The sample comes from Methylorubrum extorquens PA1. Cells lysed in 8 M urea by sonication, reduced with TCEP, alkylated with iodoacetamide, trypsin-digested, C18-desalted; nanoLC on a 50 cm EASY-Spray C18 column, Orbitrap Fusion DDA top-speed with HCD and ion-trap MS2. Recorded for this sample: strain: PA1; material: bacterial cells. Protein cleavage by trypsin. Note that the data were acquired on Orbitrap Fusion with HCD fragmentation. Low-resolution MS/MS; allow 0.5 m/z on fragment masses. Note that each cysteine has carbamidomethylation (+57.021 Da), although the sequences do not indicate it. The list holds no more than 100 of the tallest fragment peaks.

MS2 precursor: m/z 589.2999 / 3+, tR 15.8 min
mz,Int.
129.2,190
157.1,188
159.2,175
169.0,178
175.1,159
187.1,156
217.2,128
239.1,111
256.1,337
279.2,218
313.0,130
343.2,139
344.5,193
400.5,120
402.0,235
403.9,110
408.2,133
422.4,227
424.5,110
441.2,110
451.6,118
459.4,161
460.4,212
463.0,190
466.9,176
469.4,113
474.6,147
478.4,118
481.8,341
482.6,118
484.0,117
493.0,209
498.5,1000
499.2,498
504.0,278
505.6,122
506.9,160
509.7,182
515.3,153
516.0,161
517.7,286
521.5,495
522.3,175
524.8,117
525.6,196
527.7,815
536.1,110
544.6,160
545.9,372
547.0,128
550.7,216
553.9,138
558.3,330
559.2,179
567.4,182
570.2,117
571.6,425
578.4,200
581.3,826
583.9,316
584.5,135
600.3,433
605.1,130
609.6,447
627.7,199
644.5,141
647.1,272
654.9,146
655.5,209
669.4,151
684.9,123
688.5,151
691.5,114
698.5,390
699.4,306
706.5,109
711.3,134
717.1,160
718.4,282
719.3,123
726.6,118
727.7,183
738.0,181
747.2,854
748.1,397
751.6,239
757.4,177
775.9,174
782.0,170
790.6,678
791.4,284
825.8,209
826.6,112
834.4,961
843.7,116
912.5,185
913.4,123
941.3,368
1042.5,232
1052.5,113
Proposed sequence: VSSPSAEVQGHSPAERK (almost certain, 99%)
Theoretical neutral mass: 1764.8755 Da; Precursor error: +1.4 ppm; Intensity explained: 26%; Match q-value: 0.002; Observed mass: 1764.878 Da; Stretches of unproven order: A6-V8, Q9-S12, P13-K17
Marked peaks:
498.5: y14^3+
834.4: y16^2+
747.2: y14^2+
527.7: y15^3+
790.6: y15^2+
600.3: y5
698.5: y13^2+
583.9: b12^2+
757.4: b8
159.2: a2
187.1: b2
654.9: y12^2+
505.6: y9^2+